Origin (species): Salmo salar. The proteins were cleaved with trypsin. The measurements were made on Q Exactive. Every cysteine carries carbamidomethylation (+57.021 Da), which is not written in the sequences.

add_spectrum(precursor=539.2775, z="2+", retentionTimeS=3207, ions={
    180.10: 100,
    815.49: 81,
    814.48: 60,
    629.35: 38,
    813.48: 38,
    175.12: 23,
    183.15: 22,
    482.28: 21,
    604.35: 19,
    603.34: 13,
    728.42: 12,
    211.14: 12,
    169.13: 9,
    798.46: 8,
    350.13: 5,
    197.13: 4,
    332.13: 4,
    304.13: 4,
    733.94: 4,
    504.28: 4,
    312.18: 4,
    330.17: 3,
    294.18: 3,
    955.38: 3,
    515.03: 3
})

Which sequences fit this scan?
EGYVFGLHR
Estimated confidence: near certain

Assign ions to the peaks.
175.12 y1, 312.18 y2, 332.13 b3-H2O, 350.13 b3, 482.28 y4, 629.35 y5, 728.42 y6